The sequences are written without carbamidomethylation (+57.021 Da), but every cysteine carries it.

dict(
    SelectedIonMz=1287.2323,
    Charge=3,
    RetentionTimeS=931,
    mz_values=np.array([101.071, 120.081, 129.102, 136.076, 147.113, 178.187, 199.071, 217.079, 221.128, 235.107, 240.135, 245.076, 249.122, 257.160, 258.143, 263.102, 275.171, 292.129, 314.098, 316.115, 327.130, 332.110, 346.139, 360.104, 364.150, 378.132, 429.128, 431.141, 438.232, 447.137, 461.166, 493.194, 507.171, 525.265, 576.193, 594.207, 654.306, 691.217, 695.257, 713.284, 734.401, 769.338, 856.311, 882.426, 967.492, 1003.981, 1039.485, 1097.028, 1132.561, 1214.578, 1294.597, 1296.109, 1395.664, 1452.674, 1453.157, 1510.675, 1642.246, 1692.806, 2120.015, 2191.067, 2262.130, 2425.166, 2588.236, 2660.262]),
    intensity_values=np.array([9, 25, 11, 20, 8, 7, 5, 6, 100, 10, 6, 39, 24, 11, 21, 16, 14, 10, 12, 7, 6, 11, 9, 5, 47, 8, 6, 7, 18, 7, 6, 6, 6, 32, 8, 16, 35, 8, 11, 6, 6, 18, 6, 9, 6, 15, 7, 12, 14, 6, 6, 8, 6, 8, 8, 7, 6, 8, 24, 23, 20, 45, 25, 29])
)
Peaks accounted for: imm(Q) = 101.071, imm(F) = 120.081, y(1)-H2O = 129.102, imm(Y) = 136.076, y(1) = 147.113, a(2) = 221.128, int. AY = 235.107, int. DE = 245.076, b(2) = 249.122, y(2)-H2O = 257.160, y(2)-NH3 = 258.143, int. FD = 263.102, y(2) = 275.171, int. YQ = 292.129, int. DES-H2O = 314.098, int. DEA = 316.115, int. DES = 332.110, b(3)-H2O = 346.139, int. DDE = 360.104, b(3) = 364.150, int. DFD = 378.132, int. DDEA = 431.141, y(3) = 438.232, int. DESD = 447.137, b(4) = 493.194, int. FDDE = 507.171, y(4) = 525.265, y(5) = 654.306, b(6) = 695.257, y(6) = 769.338, y(7) = 882.426, y(17)++ = 1003.981, y(22)++ = 1294.597, y(14) = 1692.806, y(18) = 2120.015, y(19) = 2191.067, y(20) = 2262.130, y(21) = 2425.166, y(22) = 2588.236
Sequences that fit:
* TFDESDFDDEAYYAALGTRPPINMEELDESYQK [99%]
Formula: C169H243N39O63S | Precursor mass error: +0.5 ppm | Share of listed intensity explained: 78% | Backbone bonds with an ion: 18 of 32 | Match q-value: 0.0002 | Neutral mass: 3858.675 Da

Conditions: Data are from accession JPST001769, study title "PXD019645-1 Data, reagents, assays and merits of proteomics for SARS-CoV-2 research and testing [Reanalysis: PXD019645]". The proteins were cleaved with trypsin. For these measurements the instrument was Orbitrap Fusion Lumos.